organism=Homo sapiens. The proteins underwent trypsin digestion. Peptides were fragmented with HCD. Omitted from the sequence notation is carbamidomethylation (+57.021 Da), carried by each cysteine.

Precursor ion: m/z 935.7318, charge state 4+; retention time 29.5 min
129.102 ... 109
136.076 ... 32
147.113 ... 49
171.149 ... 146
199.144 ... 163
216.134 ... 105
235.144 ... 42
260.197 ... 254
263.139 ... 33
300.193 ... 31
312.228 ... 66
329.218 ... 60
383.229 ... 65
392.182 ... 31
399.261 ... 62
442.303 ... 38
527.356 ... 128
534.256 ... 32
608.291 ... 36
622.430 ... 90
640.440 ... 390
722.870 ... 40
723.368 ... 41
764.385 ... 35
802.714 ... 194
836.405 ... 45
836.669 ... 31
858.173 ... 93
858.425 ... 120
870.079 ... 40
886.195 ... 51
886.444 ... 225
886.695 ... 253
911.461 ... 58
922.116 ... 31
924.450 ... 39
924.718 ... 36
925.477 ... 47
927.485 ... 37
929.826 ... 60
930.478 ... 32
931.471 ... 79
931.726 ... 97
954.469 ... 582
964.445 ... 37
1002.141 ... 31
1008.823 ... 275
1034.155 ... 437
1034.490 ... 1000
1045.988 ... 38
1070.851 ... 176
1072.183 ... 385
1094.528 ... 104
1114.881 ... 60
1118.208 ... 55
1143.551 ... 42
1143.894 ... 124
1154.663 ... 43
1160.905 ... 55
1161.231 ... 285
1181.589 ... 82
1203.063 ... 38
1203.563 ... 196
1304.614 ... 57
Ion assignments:
- y1, 147.113
- y2, 260.197
- y15^3, 608.291
- y27^3, 1034.155
- y30^3, 1143.551
- y31^4, 886.195
- b2, 199.144
- b3, 312.228
- b4, 399.261
- b5, 527.356
- b6, 640.440
- b31^3, 1160.905
- y1-H2O, 129.102
- b6-H2O, 622.430
- a2, 171.149
- p-NH3^4, 931.471
- internal VLS, 300.193
- internal LSK, 329.218
- internal LSKL, 442.303
- imm. Y, 136.076
- p-NH3^4+i, 931.726
- y27^3+i, 1034.490
- y30^3+i, 1143.894
Proposed peptides:
- VVLSKLPIGDVATQYFADRDMFCAGRVPEEDLK - fairly high
Modified residues: only the fixed ones; Chemical formula: C166H263N43O51S2; Monoisotopic mass: 3738.8750 Da; Intensity explained: 46%; Backbone bonds with an ion: 8 of 32; Precursor neutral mass: 3738.898 Da; Stretches of unproven order: P7-D18, R19-D31